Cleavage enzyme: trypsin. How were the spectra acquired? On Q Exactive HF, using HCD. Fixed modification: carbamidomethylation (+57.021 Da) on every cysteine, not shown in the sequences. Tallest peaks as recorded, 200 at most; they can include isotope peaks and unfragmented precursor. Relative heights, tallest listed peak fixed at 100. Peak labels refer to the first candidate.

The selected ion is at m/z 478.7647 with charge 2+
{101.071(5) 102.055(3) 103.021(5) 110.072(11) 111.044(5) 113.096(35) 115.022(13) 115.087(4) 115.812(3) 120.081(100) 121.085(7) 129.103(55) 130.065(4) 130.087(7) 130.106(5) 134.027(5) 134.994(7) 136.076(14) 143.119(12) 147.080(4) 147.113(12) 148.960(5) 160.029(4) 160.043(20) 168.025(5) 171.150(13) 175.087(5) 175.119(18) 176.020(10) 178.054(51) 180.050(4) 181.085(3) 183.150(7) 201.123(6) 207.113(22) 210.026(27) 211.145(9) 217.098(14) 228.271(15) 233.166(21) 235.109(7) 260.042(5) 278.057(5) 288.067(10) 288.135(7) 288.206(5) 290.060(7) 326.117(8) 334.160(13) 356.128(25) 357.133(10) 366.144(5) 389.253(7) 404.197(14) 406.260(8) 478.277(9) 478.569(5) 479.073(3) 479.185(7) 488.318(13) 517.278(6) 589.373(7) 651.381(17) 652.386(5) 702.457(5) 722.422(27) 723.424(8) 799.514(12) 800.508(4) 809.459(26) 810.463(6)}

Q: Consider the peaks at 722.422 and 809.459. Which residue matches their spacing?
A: The residue mass of serine (S) is 87.032, which matches the gap of 87.037.

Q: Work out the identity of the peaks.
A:
y1	175.119
y2	288.206
y3	389.253
y4	488.318
y5	651.381
y6	722.422
y7	809.459
b2	235.109
b2-H2O	217.098
b3-H2O	288.135
a2	207.113
Imm-F	120.081
Imm-Y	136.076
Imm-F M+1	121.085
y5 M+1	652.386
y6 M+1	723.424
y7 M+1	810.463

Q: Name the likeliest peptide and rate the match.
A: FSAYVTLR (confidence 99%)

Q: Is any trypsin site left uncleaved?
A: The peptide contains none.

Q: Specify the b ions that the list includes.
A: b2.

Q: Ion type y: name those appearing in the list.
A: y1, y2, y3, y4, y5, y6 and y7.